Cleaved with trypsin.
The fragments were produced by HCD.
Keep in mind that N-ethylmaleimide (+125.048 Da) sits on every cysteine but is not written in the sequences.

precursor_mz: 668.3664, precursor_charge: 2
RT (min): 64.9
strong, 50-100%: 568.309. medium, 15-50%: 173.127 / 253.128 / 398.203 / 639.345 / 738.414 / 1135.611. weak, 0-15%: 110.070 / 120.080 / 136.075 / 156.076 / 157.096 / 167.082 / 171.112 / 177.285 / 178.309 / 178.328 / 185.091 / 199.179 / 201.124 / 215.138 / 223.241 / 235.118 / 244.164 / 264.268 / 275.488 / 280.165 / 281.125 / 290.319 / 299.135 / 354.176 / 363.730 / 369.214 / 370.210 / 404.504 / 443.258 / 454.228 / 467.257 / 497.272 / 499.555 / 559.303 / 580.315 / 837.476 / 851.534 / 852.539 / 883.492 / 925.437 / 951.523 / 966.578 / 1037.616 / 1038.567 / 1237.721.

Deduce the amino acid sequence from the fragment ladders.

With a charge of 2+, the precursor at m/z 668.3664 amounts to 1334.718 Da as a neutral molecule.

For the y series, read from the C-terminus and start from water plus a proton (19.018):
y1 156.076: +137.058 = H
y2 253.128: +97.052 = P
y3 354.176: +101.048 = T
y4 467.257: +113.081 = L/I
y5 568.309: +101.052 = T
y6 639.345: +71.036 = A
y7 738.414: +99.069 = V
y8 837.476: +99.062 = V
y9 951.523: +114.047 = N
y10 1038.567: +87.044 = S
y11 1135.611: +97.044 = P
MH+ - last y ion: 200.11 = a gap (could be L/I + S, or T + V, in either order)

These steps get as far as (200.11 Da)PSNVVATLTPH, leaving the gaps open. L stands for leucine or isoleucine, which have the same mass.

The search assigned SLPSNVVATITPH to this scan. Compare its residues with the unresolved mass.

200.11 = SL (calculated 200.116)
Whole peptide: calculated 1334.719 Da, measured 1334.718.

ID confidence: very strong
Explained peaks: y1 = 156.08, y2 = 253.13, y3 = 354.18, y4 = 467.26, y5 = 568.31, y6 = 639.35, y7 = 738.41, y8 = 837.48, y9 = 951.52, y10 = 1038.57, y11 = 1135.61, b2 = 201.12, y2-H2O = 235.12, y11-H2O 2+ = 559.30, b3-H2O = 280.17, b6-H2O = 580.32, a2 = 173.13, internal PS-CO = 157.10, internal PS-H2O = 167.08, internal VA = 171.11, internal PS = 185.09, internal TI = 215.14, internal PSN-H2O = 281.13, internal PSN = 299.14, internal PSNV = 398.20, internal PSNVV = 497.27, imm(H) = 110.07